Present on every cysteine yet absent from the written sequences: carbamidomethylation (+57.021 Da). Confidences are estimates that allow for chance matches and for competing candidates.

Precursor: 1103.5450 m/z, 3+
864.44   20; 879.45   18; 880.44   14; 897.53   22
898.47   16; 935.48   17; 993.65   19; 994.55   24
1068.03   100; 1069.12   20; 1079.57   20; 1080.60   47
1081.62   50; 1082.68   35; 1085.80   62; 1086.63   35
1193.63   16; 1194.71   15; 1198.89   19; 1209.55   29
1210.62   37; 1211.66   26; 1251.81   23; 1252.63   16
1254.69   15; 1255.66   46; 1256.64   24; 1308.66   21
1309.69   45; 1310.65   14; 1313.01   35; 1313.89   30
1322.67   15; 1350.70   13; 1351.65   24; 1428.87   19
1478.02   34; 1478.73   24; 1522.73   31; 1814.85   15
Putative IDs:
* AFM(+15.99)EALQAGADISMIGQFGVGFYSAYLVAEK(+8.01) - 55%
Measured neutral mass: 3307.613 Da
Matched peaks: b9 (935.48), y18^2 (994.55), y24^2 (1251.81), b24^2 (1254.69), y11 (1255.66), y11 13C (1256.64), b28^2 (1478.02)

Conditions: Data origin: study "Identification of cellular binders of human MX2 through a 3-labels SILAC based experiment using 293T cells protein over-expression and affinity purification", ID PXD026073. Sampled organism(s): Homo sapiens. The study searches for cellular proteins that bind the interferon-induced antiviral protein MX2 in human 293T cells. Tagged MX2, MX1, the MX2 R11-13A mutant, GFP or GFP fused to the MX2 amino-terminal domain, or empty vector were over-expressed in cells labelled by 3-plex SILAC, affinity purified, pooled and compared by binding protein ratios. Sample details: strain: 293T; material: cell lysate; extract: streptavidin affinity purification. Protease: trypsin. Instrument = LTQ Orbitrap Velos. Low-resolution MS/MS; allow 0.5 m/z on fragment masses.